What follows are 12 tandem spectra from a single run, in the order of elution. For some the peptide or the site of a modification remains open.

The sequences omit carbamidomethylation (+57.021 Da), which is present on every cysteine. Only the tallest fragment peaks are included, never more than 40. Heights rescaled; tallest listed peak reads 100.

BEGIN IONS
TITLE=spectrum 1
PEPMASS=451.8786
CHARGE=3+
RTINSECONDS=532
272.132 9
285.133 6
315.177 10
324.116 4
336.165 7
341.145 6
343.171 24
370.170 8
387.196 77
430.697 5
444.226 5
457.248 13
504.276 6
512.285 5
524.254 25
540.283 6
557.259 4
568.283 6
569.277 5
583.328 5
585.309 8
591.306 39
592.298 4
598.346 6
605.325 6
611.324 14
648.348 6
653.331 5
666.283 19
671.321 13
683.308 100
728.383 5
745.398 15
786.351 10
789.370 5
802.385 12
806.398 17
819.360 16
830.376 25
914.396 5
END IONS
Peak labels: y3 +PDR (387.196) | y4 +H (524.254) | y5 +F (671.321) | y5²⁺ (336.165) | y6 +D (786.351) | y7 +Q (914.396) | b2 +RD (272.132) | b3 +A (343.171) | b5 +PQ (568.283) | b6 +D (683.308) | b7 +F (830.376) | y3-NH3 (370.170) | b6-NH3 (666.283) | a3 (315.177) | a5 (540.283) | a7 (802.385) | internal FH (285.133) | internal PQD (341.145)
Putative peptide: RDAPQDFHPDR
Assignment confidence: very strong, 99%

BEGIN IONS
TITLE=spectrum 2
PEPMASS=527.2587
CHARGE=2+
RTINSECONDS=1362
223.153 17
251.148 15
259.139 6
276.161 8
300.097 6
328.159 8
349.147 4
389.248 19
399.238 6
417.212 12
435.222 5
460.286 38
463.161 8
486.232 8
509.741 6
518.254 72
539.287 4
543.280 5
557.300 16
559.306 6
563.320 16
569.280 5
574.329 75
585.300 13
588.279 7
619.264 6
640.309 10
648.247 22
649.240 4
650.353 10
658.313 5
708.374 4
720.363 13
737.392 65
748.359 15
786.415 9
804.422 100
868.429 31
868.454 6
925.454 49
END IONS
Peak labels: y3 +ITR (389.248) | y4 +A (460.286) | y5 +N (574.329) | y6 +Y (737.392) | y7 +M (868.429) | y8 +G (925.454) | y2-NH3 (259.139) | y5-NH3 (557.300) | y6-NH3 (720.363) | b3-NH3 (300.097) | b4-NH3 (463.161) | b6-NH3 (648.247) | p-H2O²⁺ (518.254) | internal YNA (349.147)
Putative peptide: QGMYNAITR
Assignment confidence: very strong, 99%

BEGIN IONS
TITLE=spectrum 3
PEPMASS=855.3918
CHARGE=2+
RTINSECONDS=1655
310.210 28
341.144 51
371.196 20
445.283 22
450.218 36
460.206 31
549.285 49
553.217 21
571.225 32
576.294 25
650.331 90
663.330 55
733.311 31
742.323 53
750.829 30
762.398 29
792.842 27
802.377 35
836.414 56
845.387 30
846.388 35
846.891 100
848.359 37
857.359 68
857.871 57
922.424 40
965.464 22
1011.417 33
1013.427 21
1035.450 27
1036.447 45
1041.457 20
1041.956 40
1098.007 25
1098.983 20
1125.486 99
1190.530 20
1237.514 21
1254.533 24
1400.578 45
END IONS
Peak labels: y8 (1035.450) | y10 +DS (1237.514) | y11 +Y (1400.578) | b3 +PIV (310.210) | b9 (1036.447) | p-H2O²⁺ (846.388) | p-NH3²⁺ (846.891)
Putative peptide: PIVYDSCNSEEIQR
Assignment confidence: moderate, 75%
Could also be: none of these (very weak, 25%)

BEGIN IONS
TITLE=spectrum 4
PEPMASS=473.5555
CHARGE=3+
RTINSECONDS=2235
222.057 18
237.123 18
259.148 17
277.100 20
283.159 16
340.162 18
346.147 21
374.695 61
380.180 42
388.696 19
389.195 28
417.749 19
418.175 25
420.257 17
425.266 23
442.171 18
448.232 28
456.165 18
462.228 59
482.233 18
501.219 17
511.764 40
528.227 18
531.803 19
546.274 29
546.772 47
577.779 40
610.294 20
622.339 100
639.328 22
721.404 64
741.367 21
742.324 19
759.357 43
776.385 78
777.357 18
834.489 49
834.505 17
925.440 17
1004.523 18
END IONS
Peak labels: y2 +AF (237.123) | b5 (639.328) | b6 +H (776.385) | b6²⁺ (388.696) | b7²⁺ +F (462.228) | b8²⁺ +V (511.764) | b2-NH3 (259.148) | b6-NH3 (759.357) | b6-NH3²⁺ (380.180) | b8-H2O (1004.523) | internal HPEH (501.219)
Putative peptide: KFHPEHFVCAF
Assignment confidence: very strong, 98%

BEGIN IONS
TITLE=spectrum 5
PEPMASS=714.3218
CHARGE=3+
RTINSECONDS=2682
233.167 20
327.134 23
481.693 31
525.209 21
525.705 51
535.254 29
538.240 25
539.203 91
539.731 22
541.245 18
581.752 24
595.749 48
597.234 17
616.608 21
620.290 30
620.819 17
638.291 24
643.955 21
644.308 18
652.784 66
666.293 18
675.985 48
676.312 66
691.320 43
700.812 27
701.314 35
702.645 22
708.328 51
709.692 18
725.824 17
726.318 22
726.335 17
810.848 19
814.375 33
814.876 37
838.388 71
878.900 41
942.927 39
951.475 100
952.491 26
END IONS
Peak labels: y5 (620.290) | y6 +A (691.320) | y7 +F (838.388) | y8 +L (951.475) | y17³⁺ (675.985) | b9²⁺ (539.203) | b10²⁺ +L (595.749) | b12²⁺ +LF (725.824) | p-H2O³⁺ (708.328)
Putative peptide: DPDDHTVCHLLFAN(deam)QTEK
Assignment confidence: weak, 60%
Could also be: DPDDHTVCHLLFANQ(deam)TEK (very weak, 25%); none of these (very weak, 15%)

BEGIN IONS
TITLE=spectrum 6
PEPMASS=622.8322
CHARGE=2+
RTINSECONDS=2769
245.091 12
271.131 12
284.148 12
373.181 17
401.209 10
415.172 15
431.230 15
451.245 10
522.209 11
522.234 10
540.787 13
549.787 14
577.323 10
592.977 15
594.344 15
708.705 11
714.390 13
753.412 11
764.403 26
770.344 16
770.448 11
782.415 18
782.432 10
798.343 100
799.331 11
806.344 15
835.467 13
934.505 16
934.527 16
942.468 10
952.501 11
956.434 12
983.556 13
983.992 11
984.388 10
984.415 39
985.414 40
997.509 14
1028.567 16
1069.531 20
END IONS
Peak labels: y7 (764.403) | y8 +A (835.467) | y9 +V (934.527) | b5 (594.344) | b7 +ST (782.415) | b9 +NT (997.509) | b10²⁺ +T (549.787) | b10-H2O²⁺ (540.787)
Putative peptide: (+26)-HFVALSTNTTK
Assignment confidence: moderate, 80%
Could also be: none of these (very weak, 20%)

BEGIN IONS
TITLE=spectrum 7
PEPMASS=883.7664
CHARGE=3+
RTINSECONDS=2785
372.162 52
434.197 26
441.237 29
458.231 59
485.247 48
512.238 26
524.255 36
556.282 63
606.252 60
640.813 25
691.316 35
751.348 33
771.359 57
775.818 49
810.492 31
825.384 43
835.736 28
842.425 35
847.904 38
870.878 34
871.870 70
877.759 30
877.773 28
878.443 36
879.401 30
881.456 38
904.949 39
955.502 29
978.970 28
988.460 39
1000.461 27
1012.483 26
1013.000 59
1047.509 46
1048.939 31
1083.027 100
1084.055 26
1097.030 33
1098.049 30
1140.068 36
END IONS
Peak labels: y4 (458.231) | y7 +PTD (771.359) | y9 +LA (955.502) | y12²⁺ +TSH (640.813) | y21²⁺ (1047.509) | y22²⁺ +A (1083.027) | b3 +FSH (372.162) | b4 +L (485.247) | b5 +A (556.282) | b17²⁺ (847.904) | b8-H2O (825.384) | p-H2O³⁺ (877.759)
Putative peptide: FSHLAADTIIN(deam)GGATSHLAPTDPADR
Assignment confidence: moderate, 80%
Could also be: none of these (very weak, 20%)

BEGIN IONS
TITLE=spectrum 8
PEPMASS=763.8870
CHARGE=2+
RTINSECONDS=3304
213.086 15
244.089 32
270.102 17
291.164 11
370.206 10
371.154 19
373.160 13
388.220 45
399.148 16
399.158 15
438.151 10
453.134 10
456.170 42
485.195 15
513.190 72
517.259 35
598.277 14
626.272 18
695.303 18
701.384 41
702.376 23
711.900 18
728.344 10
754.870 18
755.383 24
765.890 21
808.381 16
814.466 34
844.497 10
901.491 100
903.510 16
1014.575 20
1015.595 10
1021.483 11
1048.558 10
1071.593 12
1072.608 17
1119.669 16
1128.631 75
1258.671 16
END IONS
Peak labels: y4 (388.220) | y5 +E (517.259) | y7 +AI (701.384) | y8 +L (814.466) | y9 +S (901.491) | y10 +L (1014.575) | y11 +G (1071.593) | y12 +G (1128.631) | b2 +(+26)-DA (213.086) | b3 +G (270.102) | b4 +E (399.148) | b5 +G (456.170) | b6 +G (513.190) | b7 +L (626.272) | y4-H2O (370.206) | b5-H2O (438.151) | b8-H2O (695.303) | b9-H2O (808.381) | a4 (371.154) | a6 (485.195) | a7 (598.277) | p-H2O²⁺ (754.870) | p-NH3²⁺ (755.383) | internal GEG (244.089)
Putative peptide: (+26)-DAGEGGLSLAIEGPSK
Assignment confidence: strong, 90%

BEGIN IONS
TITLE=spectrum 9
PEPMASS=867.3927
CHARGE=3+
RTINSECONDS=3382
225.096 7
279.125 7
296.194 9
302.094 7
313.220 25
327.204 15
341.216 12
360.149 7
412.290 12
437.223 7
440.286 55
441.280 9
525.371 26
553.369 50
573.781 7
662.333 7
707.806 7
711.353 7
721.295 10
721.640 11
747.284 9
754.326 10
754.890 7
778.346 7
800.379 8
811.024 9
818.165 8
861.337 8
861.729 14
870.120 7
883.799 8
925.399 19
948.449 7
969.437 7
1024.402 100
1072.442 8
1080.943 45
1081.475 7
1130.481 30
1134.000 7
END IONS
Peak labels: y14²⁺ (861.337) | y17²⁺ +PND (1024.402) | y18²⁺ +L (1080.943) | y19²⁺ +V (1130.481) | b4 (341.216) | b5 +V (440.286) | b6 +L (553.369) | y2-H2O (225.096) | y18-NH3²⁺ (1072.442) | a4 (313.220) | a5 (412.290) | a6 (525.371) | p-NH3³⁺ (861.729) | internal GGIV (327.204)
Putative peptide: LGGIVLPNDGQCHLENNMYTMSH
Assignment confidence: weak, 60%
Could also be: none of these (weak, 40%)

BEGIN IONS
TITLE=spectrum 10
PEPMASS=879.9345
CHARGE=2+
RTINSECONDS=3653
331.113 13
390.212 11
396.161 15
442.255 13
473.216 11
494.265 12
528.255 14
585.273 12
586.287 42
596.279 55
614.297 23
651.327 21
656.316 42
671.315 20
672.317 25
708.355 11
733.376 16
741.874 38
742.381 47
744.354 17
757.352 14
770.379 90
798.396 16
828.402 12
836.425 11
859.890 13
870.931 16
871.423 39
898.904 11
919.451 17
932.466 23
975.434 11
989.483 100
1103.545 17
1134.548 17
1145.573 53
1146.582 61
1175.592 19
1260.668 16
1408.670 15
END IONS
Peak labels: y4 (528.255) | y5 +G (585.273) | y6 +A (656.316) | y8 +YL (932.466) | y9 +G (989.483) | y11 +GV (1145.573) | y14²⁺ +HSL (741.874) | b5 (614.297) | b6 +G (671.315) | b7 +V (770.379) | b10 +GYL (1103.545) | b3-H2O (396.161) | b5-H2O (596.279) | a7 (742.381) | p-H2O²⁺ (870.931) | p-NH3²⁺ (871.423) | y11 M+1 (1146.582)
Putative peptide: FEHSLGVGYLAGCLVH
Assignment confidence: very strong, 99%

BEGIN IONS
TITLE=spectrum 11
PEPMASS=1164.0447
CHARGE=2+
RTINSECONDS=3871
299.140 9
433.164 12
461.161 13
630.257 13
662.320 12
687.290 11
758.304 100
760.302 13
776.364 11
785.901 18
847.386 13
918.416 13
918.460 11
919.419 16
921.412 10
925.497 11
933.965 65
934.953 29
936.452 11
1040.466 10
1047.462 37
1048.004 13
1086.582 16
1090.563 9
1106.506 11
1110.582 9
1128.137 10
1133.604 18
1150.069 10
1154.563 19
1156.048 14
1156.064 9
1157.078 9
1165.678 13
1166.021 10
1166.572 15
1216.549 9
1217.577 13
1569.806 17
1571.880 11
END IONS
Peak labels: y7 (776.364) | y8 +A (847.386) | y9 +A (918.416) | y10 +E (1047.462) | y12 +AV (1217.577) | y16 (1569.806) | y19²⁺ +PAE (933.965) | b4 (461.161) | b7 +PAE (758.304)
Putative peptide: MEAEPAEPLAAAVEAAN(deam)GAEQTR
Assignment confidence: weak, 50%
Could also be: MEAEPAEPLAAAVEAANGAEQ(deam)TR (very weak, 35%); none of these (very weak, 15%)

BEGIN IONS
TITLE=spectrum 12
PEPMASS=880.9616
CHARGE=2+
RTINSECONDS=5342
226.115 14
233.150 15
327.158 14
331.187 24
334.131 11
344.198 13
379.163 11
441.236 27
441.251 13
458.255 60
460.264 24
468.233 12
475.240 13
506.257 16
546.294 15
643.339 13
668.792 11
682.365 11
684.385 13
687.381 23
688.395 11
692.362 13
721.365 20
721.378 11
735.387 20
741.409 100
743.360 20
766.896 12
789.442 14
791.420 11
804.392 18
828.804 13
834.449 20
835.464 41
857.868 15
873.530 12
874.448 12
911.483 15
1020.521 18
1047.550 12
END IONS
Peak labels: y2 +TL (233.150) | y4 +PQ (458.255) | y7 +PVS (741.409) | b4 (475.240) | b6 +VF (721.378) | b7 +L (834.449) | b9 +GE (1020.521) | y4-NH3 (441.236) | internal FPV (344.198) | internal PVFLGE (643.339)
Putative peptide: VMFPVFLGEPVSPQTL
Assignment confidence: strong, 85%
Could also be: none of these (very weak, 15%)

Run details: Derived from Homo sapiens. Experimental condition: material: esophagogastric junction tissue. Digestion: trypsin. Data were collected on autoflex.